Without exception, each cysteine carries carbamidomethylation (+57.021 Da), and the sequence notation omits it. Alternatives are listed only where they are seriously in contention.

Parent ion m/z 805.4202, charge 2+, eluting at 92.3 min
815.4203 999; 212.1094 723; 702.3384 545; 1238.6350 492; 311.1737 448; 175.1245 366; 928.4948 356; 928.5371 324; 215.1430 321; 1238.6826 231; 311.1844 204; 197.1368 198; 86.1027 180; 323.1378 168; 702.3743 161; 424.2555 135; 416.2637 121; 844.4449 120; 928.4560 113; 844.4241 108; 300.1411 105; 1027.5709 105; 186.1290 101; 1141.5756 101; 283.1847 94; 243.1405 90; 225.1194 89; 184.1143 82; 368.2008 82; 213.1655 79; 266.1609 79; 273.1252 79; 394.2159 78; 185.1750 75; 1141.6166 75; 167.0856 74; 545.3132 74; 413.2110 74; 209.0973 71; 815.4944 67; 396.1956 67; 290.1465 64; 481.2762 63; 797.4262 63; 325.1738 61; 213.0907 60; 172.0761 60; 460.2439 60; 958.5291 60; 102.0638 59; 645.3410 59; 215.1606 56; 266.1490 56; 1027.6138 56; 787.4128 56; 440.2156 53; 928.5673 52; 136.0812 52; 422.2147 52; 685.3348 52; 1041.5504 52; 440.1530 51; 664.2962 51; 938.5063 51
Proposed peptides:
#1 ELEPNVILGANGIDR, probability 99%
Theoretical neutral mass: 1608.8471 Da
Mass error: -13.2 ppm
Cleavages seen: 11 of 14
Protein match: Malate:quinone oxidoreductase (mqo, O24913)
Protein's organism: Helicobacter pylori
Order not fixed by the main ion series: E1-L2, A10-N11, G12-I13
Peak labels: y1 (175.1245), a2 (215.1430), b2-H2O (225.1194), b2 (243.1405), y2-NH3 (273.1252), y2 (290.1465), internal PNV (311.1737), internal PNVI (424.2555), internal EPNV (440.2156), y4 (460.2439), y6 (645.3410), y7-NH3 (685.3348), y7 (702.3384), y8-H2O (797.4262), y8 (815.4203), y9 (928.5371), y10 (1027.5709), y11 (1141.6166), y12 (1238.6826)

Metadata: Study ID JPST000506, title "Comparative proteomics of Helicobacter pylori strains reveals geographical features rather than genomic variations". Recorded for this sample: organism: Helicobacter pylori. The protein sample was treated with trypsin for digestion.